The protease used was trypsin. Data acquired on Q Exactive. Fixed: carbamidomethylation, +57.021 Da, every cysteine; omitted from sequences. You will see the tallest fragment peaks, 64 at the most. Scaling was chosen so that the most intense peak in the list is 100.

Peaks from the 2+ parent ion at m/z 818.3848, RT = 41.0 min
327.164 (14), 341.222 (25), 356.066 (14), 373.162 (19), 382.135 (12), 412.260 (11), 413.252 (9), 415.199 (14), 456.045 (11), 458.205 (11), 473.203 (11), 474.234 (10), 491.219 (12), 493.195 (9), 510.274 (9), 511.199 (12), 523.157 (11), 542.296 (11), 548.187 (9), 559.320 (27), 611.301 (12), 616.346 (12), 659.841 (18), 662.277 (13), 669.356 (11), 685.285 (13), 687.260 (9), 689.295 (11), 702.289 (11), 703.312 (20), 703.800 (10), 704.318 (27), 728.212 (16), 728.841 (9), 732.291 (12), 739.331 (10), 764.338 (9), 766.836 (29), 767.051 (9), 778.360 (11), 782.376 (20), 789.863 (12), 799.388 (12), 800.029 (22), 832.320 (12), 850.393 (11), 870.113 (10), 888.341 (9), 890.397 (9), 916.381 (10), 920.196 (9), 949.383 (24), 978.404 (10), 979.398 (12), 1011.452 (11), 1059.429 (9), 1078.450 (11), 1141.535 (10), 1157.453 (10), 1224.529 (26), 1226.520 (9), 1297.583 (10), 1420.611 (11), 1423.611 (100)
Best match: LVQAFQYTDEHGEV
ID confidence: 85%
Alternatives: other (15%)
Modifications: none
Chemical formula: C73H106N18O25
Calculated mass: 1634.7577 Da
Explained intensity: 23%
Cleavage: one end was not made by the enzyme
Peak annotations:
341.22 b3
412.26 b4
542.30 b5-NH3
685.29 y6
703.31 y12-H2O^2
703.80 y12-NH3^2
1224.53 y10
1423.61 y12